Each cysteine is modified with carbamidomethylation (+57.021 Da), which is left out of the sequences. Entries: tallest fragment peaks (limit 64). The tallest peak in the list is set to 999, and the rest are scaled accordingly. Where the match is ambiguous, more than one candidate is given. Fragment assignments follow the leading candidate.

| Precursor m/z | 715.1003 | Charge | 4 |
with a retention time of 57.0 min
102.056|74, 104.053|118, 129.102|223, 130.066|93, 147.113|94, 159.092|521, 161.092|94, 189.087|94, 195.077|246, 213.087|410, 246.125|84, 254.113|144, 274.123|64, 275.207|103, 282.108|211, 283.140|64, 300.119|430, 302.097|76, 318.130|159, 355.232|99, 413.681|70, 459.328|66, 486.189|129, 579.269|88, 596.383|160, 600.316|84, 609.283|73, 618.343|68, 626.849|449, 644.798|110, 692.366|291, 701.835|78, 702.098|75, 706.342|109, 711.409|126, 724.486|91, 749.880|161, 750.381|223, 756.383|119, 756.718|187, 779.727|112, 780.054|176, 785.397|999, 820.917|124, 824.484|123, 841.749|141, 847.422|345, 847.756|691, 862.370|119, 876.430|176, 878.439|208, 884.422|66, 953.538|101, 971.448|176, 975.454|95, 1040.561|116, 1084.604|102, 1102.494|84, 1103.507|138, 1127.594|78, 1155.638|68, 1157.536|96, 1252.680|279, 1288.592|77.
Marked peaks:
102.056  a1
104.053  imm(M)
129.102  y1-H2O
147.113  y1
159.092  imm(W)
161.092  int. TS-CO
189.087  int. TS
213.087  b2-H2O
275.207  y2
283.140  int. PAN
300.119  b3-H2O
318.130  b3
459.328  y4
596.383  y5
609.283  b10²⁺
618.343  y11-NH3²⁺
626.849  y11²⁺
644.798  b11²⁺
692.366  y12²⁺
724.486  y6
749.880  y13²⁺
750.381  y13²⁺ M+1
756.383  y20³⁺
756.718  y20³⁺ M+1
785.397  y14²⁺
820.917  y15²⁺
847.422  y22³⁺
847.756  y22³⁺ M+1
862.370  b7
876.430  y23³⁺
953.538  y8-NH3
975.454  b8
1084.604  y9
1103.507  b9
1155.638  y10
1252.680  y11
1288.592  b11
Best match: [+42.0106]-STSWSDRLQNAADMPANMDKHALKK (confident)
PTMs: acetylation on the N-terminus; Protein: Cytosolic purine 5'-nucleotidase (NT5C2, P49902); Position in protein: 2-26; Taxon: Homo sapiens; Observed mass: 2856.372 Da; Order not shown by the fragments: S1-T2, W4-S5, D6-R7, N17-D19, A22-L23

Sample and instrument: Source species: Homo sapiens. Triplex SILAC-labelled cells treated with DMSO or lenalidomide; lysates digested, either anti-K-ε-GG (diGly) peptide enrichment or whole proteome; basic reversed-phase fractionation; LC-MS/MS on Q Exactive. Conditions of this sample: extract: whole proteome; method: triplex SILAC (light/medium/heavy), basic reversed-phase fractionation, Q Exactive; silac mix: light DMSO, medium lenalidomide 1 uM, heavy lenalidomide 10 uM; fraction: 11. Enzyme used for proteolysis: trypsin. The fragmentation method was HCD.